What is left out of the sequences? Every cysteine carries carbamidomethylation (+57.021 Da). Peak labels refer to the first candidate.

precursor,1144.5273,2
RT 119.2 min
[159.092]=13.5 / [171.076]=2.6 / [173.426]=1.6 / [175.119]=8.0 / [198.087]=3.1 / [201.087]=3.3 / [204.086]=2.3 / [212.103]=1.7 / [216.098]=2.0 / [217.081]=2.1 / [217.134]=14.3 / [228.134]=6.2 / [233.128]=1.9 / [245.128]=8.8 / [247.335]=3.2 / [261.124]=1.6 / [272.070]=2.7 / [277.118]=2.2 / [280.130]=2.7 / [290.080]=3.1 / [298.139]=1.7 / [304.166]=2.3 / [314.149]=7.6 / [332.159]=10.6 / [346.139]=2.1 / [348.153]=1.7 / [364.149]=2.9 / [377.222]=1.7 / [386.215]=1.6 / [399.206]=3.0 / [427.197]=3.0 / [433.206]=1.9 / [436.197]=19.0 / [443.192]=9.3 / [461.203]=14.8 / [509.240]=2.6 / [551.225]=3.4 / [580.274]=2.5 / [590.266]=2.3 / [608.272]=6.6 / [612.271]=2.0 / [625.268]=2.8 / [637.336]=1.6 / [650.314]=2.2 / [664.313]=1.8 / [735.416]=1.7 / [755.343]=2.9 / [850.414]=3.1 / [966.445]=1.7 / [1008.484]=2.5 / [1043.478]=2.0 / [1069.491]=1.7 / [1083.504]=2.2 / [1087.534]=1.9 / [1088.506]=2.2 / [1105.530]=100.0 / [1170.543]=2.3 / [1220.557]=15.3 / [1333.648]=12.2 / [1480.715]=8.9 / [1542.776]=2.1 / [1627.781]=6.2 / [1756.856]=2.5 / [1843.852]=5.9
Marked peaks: y1 = 175.119, b2 = 201.087, internal-SE = 217.081, internal-PF-CO = 217.134, internal-PF = 245.128, internal-EF = 277.118, b3-H2O = 280.130, b3 = 298.139, internal-PFS-H2O = 314.149, internal-PFS = 332.159, internal-FSE-H2O = 346.139, internal-FSE = 364.149, b4-H2O = 427.197, y3 = 436.197, internal-PFSE = 461.203, y4 = 551.225, internal-PFSEF = 608.272, y5 = 664.313, internal-PFSEFF = 755.343, y7 = 850.414, y9 = 1008.484, y10-NH3 = 1088.506, y10 = 1105.530, y11 = 1220.557, y12 = 1333.648, y13 = 1480.715, y14 = 1627.781, y16 = 1843.852
Best hit: EAPFSEFFLDPGTSVLDTCR (0.99)
Modifications: only the fixed ones
Molecular formula: C102H150N24O34S
Mass error: -2.9 ppm
Matched intensity: 73%
Bonds covered: 14 of 19
Protein: Tyrosine--tRNA ligase, mitochondrial (YARS2, Q9Y2Z4)
Residues: 395-414
Species: Homo sapiens
Observed mass: 2287.040 Da
Order taken from the database: E1-A2, S5-E6, G12-T13, S14-V15, T18-C19

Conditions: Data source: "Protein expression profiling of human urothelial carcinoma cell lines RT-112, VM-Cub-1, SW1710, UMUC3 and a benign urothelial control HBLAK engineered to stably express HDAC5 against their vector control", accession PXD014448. The sample under study is from Homo sapiens. Experimental condition: strain: SW1710; material: cultured cells; genotype: empty vector control; health: urothelial carcinoma; medium: DMEM GlutaMAX with 10% fetal calf serum. The digest was prepared with trypsin. The peptide ions were fragmented by HCD; the mass spectrometer was Q Exactive.